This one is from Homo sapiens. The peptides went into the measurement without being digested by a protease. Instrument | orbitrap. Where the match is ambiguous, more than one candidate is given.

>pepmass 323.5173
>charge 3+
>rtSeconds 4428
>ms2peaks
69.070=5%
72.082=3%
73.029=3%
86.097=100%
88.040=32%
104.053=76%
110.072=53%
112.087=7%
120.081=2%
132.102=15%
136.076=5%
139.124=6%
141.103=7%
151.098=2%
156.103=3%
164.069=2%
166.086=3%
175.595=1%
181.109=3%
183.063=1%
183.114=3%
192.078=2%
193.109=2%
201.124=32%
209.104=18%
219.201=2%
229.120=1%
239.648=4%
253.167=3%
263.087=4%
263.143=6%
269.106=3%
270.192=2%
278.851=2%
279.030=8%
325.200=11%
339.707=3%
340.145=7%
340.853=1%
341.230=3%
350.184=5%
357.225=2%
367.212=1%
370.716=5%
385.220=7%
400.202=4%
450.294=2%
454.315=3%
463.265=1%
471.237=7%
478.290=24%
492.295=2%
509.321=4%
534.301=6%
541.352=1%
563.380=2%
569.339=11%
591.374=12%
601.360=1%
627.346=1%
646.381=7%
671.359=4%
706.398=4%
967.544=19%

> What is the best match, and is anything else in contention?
{"DLRIAHML": "near certain"}

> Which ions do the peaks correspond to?
86.097 immonium L/I | 88.040 a1 | 104.053 immonium M | 110.072 immonium H | 112.087 immonium R-NH3 | 132.102 y1 | 181.109 int(AH-CO) | 201.124 a2 | 209.104 int(AH) | 229.120 b2 | 263.143 y2 | 269.106 int(HM) | 270.192 int(LR) | 340.145 int(AHM) | 341.230 int(RIA) | 357.225 a3 | 367.212 b3-H2O | 370.716 y6^2 | 385.220 b3 | 400.202 y3 | 454.315 int(LRIA) | 471.237 y4 | 478.290 int(RIAH) | 569.339 b5 | 706.398 b6

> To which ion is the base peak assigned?
Assignment for m/z 86.097: immonium L/I, i.e. the immonium ion of leucine or isoleucine.

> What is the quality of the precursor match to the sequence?
Theoretical m/z = 323.5164, thus error = +2.8 ppm.

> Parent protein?
PI-PLC X domain-containing protein 1 (PLCXD1, Q9NUJ7), residues 104 to 111.

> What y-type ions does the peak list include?
y1, y2, y3, y4 and y6.